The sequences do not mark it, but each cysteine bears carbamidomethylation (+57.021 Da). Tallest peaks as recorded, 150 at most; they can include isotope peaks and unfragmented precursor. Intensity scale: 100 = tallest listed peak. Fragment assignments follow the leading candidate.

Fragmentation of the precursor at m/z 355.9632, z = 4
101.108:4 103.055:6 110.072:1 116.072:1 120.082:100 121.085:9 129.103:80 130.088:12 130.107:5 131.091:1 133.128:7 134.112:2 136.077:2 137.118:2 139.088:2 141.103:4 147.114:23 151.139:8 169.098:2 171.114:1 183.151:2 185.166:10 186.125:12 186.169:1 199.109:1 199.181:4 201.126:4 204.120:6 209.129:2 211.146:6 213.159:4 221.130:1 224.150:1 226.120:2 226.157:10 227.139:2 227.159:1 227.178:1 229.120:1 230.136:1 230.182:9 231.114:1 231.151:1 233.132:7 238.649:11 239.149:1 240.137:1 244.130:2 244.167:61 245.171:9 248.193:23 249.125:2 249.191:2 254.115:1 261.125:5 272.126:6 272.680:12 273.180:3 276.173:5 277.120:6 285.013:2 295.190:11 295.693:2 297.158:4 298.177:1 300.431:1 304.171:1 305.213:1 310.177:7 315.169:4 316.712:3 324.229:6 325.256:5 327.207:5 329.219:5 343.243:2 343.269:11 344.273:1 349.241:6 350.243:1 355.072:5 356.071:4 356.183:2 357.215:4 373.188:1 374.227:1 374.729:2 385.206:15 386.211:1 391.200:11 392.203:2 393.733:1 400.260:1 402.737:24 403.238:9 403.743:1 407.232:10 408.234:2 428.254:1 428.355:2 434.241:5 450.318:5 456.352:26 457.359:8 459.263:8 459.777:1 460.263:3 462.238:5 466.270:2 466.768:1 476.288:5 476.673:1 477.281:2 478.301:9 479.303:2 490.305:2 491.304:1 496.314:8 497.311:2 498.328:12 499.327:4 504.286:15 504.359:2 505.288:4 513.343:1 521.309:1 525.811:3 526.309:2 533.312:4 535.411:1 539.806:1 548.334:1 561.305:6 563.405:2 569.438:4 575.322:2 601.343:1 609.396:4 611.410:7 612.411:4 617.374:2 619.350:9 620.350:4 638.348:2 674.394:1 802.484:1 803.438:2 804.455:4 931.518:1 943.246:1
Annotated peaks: 147.11 [y1 +K], 244.17 [y2 +P], 490.31 [y4 +FV], 619.35 [y5 +E], 310.18 [y5++], 374.23 [y6++ +K], 402.74 [y7++ +G], 276.17 [b2 +FK], 391.20 [b3 +D], 504.29 [b4 +L], 617.37 [b5 +I], 674.39 [b6 +G], 802.48 [b7 +K], 466.27 [b8++ +E], 539.81 [b9++ +F], 129.10 [y1-H2O], 130.09 [y1-NH3], 226.16 [y2-H2O], 227.14 [y2-NH3], 601.34 [y5-H2O], 393.73 [y7-H2O++], 373.19 [b3-H2O], 244.13 [b4-NH3++], 476.29 [a4], 297.16 [internal GKE-H2O], 315.17 [internal GKE], 357.22 [internal KDL], 428.25 [internal IGKE], 462.24 [internal GKEF], 101.11 [imm. K], 120.08 [imm. F], 121.09 [imm. F iso1], 130.11 [y1-H2O iso1], 131.09 [y1-NH3 iso1], 227.16 [y2-H2O iso1], 245.17 [y2 iso1], 392.20 [b3 iso1], 403.24 [y7++ iso1], 403.74 [y7++ iso2], 466.77 [b8++ iso1], 491.30 [y4 iso1], 505.29 [b4 iso1], 620.35 [y5 iso1]
Sequence: FKDLIGKEFVPK (very high, 99%)
Modified residues: none; Matched intensity: 50%; Cleavages seen: 10 of 11; Protein match: GATOR2 complex protein MIOS (MIOS, Q9NXC5); Position in protein: 100-111; Species: Homo sapiens; Neutral mass: 1419.824 Da; Order taken from the database: F1-K2

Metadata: Sample organism: Homo sapiens. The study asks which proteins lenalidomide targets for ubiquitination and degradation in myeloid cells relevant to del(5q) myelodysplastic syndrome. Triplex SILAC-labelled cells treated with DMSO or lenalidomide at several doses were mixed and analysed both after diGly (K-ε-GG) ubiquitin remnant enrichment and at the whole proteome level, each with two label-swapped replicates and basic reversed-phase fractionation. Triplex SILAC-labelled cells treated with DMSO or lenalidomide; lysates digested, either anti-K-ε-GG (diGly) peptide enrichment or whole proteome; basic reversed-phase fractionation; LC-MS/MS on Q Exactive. Sample details: extract: whole proteome; method: triplex SILAC (light/medium/heavy), basic reversed-phase fractionation, Q Exactive; silac mix: light DMSO, medium lenalidomide 1 uM, heavy lenalidomide 10 uM; fraction: 19. The peptides result from digestion with trypsin. Spectra were acquired by HCD fragmentation.